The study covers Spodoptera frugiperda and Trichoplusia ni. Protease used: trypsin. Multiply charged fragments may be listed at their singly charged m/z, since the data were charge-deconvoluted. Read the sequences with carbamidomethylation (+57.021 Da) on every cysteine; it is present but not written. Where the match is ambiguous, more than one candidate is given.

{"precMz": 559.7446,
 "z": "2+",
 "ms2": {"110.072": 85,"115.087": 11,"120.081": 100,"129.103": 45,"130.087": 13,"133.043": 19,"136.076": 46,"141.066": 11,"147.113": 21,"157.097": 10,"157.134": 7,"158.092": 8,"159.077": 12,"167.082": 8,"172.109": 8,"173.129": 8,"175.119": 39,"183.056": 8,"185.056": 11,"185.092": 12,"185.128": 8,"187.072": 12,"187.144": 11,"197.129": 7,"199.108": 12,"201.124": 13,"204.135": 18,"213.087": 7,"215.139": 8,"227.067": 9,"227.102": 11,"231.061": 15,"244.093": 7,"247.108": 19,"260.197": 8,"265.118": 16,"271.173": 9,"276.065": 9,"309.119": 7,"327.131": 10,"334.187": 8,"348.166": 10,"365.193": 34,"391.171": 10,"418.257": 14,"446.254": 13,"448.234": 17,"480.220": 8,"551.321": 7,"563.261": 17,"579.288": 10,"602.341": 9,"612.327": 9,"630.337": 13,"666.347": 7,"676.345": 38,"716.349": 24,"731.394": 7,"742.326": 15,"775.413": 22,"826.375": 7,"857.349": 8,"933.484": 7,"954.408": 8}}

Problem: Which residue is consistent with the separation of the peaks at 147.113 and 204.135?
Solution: The gap equals 57.022 and corresponds to glycine (G), which has a residue mass of 57.021.

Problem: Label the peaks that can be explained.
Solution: y1 at 147.11, y2 at 204.14, y5 at 551.32, y6 at 666.35, y7 at 826.38, y1-H2O at 129.10, y1-NH3 at 130.09, a2 at 265.12, imm. F at 120.08, imm. C(cam) at 133.04, imm. Y at 136.08

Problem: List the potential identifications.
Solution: EYCDFSLGK
How sure: firm, 99%